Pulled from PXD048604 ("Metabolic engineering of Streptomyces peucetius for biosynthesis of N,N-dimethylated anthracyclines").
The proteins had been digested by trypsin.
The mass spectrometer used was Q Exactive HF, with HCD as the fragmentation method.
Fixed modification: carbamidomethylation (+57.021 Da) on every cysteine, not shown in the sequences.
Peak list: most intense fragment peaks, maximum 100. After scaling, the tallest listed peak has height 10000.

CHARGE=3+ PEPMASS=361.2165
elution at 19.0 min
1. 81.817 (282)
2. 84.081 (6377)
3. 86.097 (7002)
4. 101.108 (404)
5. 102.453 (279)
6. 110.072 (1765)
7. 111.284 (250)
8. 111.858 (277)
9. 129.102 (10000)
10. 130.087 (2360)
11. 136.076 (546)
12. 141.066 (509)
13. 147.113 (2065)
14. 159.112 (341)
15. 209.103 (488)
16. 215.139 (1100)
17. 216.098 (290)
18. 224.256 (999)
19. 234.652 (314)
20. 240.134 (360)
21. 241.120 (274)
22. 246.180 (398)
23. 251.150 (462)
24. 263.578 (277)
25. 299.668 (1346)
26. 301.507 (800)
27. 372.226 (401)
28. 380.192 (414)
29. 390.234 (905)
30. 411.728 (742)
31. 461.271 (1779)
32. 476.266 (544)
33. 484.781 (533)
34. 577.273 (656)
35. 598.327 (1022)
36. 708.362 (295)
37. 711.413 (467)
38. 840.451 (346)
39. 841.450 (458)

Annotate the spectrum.
y1 147.11; y2 246.18; y4 390.23; y5 461.27; y6 598.33; y6++ 299.67; y7 711.41; y8 840.45; y9++ 484.78; y1-H2O 129.10; y1-NH3 130.09; y4-H2O 372.23; y8-H2O++ 411.73; y9-NH3++ 476.27; int HA 209.10; int AGS 216.10; int IH 251.15; int EIH 380.19; Imm-K-NH3 84.08; Imm-L/I 86.10; Imm-K 101.11; Imm-H 110.07

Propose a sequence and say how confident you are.
LKEIHAGSVK
P(correct): 99%
Alternative assignments: none close

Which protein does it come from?
Bacterial proteasome activator (OGH68_18915, A0ABY6IHT4), residues 74 to 83.